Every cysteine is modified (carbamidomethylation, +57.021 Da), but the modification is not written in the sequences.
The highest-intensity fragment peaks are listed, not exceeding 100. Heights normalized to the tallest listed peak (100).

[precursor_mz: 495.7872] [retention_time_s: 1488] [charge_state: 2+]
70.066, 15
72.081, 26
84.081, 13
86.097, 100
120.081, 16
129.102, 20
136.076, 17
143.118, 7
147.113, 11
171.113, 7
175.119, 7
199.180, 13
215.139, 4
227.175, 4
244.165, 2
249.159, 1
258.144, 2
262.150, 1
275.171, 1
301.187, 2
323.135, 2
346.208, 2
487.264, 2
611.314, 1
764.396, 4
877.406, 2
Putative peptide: LLSTMVAQK, 0.98
Calculated mass: 989.5580 Da
Precursor mass error: +1.9 ppm
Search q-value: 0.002
Order not fixed by the main ion series: S3-V6
Assigned peaks: y1 = 147.113; y2 = 275.171; y3 = 346.208; y7 = 764.396; b2 = 227.175; y1-H2O = 129.102; y2-NH3 = 258.144; a2 = 199.180; internal VA-CO = 143.118; internal VA = 171.113; imm V = 72.081; imm K-NH3 = 84.081; imm L/I = 86.097

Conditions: Digestion was done with trypsin. Spectra from Q Exactive HF.